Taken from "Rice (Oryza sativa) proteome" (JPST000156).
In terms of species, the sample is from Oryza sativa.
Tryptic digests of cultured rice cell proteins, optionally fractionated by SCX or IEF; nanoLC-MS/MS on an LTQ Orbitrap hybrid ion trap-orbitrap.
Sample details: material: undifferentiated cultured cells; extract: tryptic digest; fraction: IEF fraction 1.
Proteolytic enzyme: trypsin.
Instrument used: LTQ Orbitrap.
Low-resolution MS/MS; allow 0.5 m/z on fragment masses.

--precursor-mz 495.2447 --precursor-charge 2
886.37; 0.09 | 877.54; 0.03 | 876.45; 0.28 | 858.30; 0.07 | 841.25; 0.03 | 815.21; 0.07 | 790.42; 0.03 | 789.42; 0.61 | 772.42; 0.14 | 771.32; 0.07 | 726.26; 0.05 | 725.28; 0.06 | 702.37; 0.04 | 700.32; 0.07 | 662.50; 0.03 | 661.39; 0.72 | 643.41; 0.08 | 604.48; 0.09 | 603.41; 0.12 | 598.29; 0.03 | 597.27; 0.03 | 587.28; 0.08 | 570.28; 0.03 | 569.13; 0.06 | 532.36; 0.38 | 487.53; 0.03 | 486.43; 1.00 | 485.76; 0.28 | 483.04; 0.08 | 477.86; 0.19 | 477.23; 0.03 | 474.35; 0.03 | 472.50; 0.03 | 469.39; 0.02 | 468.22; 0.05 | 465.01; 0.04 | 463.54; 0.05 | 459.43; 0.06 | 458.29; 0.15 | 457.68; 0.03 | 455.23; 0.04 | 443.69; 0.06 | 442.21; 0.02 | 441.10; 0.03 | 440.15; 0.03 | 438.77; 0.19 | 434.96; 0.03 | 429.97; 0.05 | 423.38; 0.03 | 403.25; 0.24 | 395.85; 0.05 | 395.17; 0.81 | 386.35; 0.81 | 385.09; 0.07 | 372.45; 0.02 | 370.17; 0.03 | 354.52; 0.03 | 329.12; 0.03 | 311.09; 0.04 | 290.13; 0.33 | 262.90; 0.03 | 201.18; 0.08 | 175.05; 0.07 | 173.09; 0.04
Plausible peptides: {"LSQEEIDR": "80%", "ISQEEIDR": "15%"}
The I/L forms fit the peaks equally well.
Neutral mass: 988.475 Da
Peaks accounted for (best match): a2 at 173.09, b2 at 201.18, y2 at 290.13, y6(2+) at 395.17, y3 at 403.25, y7(2+) at 438.77, b4 at 458.29, b4 iso1 at 459.43, parent-18(2+) at 486.43, y4 at 532.36, b5 at 587.28, y5-18 at 643.41, y5 at 661.39, y5 iso1 at 662.50, b6 at 700.32, y6-18 at 771.32, y6-17 at 772.42, y6 at 789.42, y6 iso1 at 790.42, y7 at 876.45, y7 iso1 at 877.54